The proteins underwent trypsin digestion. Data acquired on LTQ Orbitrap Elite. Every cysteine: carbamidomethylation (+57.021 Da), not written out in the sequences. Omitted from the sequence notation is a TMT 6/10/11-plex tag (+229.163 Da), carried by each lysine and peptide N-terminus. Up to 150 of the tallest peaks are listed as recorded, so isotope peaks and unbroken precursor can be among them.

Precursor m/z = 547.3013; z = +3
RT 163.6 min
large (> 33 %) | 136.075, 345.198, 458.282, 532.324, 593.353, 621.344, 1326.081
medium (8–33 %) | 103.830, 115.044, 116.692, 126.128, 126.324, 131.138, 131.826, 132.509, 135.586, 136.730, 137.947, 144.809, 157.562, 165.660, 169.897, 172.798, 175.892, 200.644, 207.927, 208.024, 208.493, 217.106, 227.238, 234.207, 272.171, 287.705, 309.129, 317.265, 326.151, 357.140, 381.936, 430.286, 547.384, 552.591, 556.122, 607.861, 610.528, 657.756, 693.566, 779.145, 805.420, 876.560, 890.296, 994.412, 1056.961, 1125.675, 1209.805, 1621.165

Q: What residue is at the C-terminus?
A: Arginine, symbol R.

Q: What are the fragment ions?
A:
mz,ion
126.128,tag reporter
131.138,tag reporter
136.075,immonium Y
272.171,y2
345.198,b1
430.286,a2
458.282,b2
532.324,y4
593.353,a3
621.344,b3
805.420,y7

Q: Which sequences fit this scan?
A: DLYITGSEFIPR
Certainty: 99%

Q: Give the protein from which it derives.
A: NADH dehydrogenase [ubiquinone] 1 alpha subcomplex subunit 1 (MGAL_10B052905, A0A8B6F900), residues 53 to 64.

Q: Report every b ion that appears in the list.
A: b1, b2 and b3.

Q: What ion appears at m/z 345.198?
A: m/z 345.198 is assigned as b1, that is, the first residue (D), charge 1+.